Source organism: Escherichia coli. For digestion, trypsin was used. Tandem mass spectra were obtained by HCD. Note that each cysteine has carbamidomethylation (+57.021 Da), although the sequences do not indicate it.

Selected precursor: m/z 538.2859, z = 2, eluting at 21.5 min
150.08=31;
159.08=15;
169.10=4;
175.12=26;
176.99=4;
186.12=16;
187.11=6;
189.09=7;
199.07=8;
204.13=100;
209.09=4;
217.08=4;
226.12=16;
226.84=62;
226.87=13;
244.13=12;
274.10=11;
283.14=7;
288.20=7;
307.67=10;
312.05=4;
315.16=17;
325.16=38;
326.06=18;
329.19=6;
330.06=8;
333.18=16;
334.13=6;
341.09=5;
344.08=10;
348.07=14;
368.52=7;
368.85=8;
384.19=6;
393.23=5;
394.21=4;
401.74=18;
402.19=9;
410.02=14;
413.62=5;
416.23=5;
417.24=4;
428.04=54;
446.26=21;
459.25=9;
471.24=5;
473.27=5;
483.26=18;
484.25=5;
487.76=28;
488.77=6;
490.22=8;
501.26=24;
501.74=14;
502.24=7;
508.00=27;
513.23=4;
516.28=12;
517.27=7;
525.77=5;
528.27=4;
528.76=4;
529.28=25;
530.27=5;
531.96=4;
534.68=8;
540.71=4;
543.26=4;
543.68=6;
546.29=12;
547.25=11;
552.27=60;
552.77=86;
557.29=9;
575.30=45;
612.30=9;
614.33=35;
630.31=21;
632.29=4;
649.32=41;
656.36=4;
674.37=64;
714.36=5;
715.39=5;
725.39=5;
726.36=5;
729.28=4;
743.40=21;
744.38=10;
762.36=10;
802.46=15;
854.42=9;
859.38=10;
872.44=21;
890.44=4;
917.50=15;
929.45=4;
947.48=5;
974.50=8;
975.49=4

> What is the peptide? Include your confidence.
TGDKVELEGK, confident, 99%

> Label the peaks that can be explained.
159.08,b2
186.12,y2-H2O
187.11,y2-NH3
204.13,y2
274.10,b3
315.16,y3-H2O
333.18,y3
384.19,b4-H2O
393.23,y7-NH3 2+
401.74,y7 2+
402.19,b4
446.26,y4
459.25,y8 2+
471.24,VELE internal
473.27,a5
483.26,b5-H2O
487.76,y9 2+
501.26,b5
529.28,precursor-H2O 2+
557.29,y5-H2O
575.30,y5
612.30,b6-H2O
630.31,b6
656.36,y6-H2O
674.37,y6
725.39,b7-H2O
726.36,b7-NH3
743.40,b7
802.46,y7
854.42,b8-H2O
872.44,b8
917.50,y8
929.45,b9
974.50,y9

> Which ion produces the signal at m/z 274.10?
It is b3 at m/z 274.10: the first 3 residues (TGD), charge 1+.